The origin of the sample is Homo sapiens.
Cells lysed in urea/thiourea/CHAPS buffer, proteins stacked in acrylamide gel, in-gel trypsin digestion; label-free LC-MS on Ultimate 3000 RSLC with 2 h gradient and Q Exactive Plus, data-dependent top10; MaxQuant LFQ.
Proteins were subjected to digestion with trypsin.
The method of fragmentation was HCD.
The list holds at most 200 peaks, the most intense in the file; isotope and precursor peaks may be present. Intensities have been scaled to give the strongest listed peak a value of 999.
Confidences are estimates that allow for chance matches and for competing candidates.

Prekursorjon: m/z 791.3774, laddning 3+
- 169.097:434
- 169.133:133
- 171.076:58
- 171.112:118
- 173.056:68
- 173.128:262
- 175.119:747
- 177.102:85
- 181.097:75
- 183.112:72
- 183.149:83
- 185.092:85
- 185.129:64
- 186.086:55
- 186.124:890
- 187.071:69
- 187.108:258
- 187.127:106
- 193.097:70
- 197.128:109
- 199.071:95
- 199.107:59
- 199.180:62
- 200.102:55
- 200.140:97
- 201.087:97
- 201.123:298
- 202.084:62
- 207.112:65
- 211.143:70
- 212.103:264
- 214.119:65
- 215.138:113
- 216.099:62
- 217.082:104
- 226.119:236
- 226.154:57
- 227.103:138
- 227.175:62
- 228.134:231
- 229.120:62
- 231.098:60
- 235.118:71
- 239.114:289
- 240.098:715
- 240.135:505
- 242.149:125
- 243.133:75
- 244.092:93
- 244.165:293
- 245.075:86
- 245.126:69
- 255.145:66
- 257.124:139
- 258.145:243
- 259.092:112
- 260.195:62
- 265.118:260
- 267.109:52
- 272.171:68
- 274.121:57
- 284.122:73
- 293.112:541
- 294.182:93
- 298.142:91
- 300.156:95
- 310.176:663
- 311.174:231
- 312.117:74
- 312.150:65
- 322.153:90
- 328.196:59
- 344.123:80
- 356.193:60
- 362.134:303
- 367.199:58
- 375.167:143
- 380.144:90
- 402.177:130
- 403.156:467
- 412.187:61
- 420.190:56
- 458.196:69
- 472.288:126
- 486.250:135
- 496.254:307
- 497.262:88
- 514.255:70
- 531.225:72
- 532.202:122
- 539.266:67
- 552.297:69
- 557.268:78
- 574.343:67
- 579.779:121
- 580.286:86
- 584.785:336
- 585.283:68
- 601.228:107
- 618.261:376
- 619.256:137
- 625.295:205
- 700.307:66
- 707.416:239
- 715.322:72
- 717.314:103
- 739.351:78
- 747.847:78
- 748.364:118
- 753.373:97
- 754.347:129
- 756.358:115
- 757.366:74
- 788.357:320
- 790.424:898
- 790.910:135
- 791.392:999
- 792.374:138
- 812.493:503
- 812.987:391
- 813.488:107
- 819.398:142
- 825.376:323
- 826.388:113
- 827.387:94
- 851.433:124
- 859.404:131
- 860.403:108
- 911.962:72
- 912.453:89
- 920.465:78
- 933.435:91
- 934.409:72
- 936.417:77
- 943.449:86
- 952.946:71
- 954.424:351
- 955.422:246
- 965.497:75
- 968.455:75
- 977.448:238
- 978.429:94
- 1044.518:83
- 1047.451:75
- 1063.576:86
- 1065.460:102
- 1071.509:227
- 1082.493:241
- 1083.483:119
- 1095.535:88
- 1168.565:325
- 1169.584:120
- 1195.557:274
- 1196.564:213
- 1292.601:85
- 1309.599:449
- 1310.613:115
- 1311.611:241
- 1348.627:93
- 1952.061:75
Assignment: QQYESVAAK[Carboxymethyl]NLQEAEEWYK
ID confidence: 75%
Observed mass: 2371.110 Da
Annotation: y2 at 310.176 | y3 at 496.254 | y4 at 625.295 | y5 at 754.347 | y6 at 825.376 | y7 at 954.424 | y8 at 1082.493 | y9 at 1195.557 | y10 at 1309.599 | y11++ at 748.364 | y13++ at 819.398 | y15++ at 912.453 | b2 at 257.124 | b3 at 420.190 | y7-H2O at 936.417 | y8-NH3 at 1065.460 | y10-NH3 at 1292.601 | y11-H2O++ at 739.351 | y16-NH3++ at 968.455 | b2-H2O at 239.114 | b2-NH3 at 240.098 | b3-H2O at 402.177 | b3-NH3 at 403.156 | b4-H2O at 531.225 | b4-NH3 at 532.202 | b5-H2O at 618.261 | b6-H2O at 717.314 | b7-H2O at 788.357 | b8-H2O at 859.404 | internal-SVA-H2O at 240.135 | internal-VAA at 242.149 | internal-SVA at 258.145 | internal-NLQ at 356.193 | internal-YES-H2O at 362.134 | internal-YES at 380.144 | y3 13C at 497.262 | b8-H2O 13C at 860.403 | y7 13C at 955.422 | y9 13C at 1196.564 | y10 13C at 1310.613